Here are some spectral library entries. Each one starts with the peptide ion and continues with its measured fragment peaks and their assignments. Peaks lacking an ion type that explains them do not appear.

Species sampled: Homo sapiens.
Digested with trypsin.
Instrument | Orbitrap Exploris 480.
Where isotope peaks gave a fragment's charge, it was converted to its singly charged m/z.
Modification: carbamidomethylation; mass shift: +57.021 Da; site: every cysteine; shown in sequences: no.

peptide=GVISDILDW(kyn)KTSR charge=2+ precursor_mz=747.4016
129.102=0.694 "a2", 157.097=0.237 "b2", 159.092=0.080 "immonium W", 173.128=0.167 "internal-IS-CO", 175.119=0.320 "y1", 201.123=0.184 "internal-IS", 203.066=0.076 "internal-SD", 270.182=0.138 "b3", 298.138=0.089 "internal-ISD-H2O", 316.151=0.202 "internal-ISD",
363.198=0.107 "y3", 491.293=0.085 "y4", 511.786=0.076 "y8^2", 569.298=0.078 "y9^2", 681.368=0.335 "y5", 796.396=0.419 "y6", 909.479=0.584 "y7", 1022.561=0.326 "y8", 1137.601=0.361 "y9", 1224.620=1.000 "y10",
1337.709=0.348 "y11"
Estimated confidence: fairly high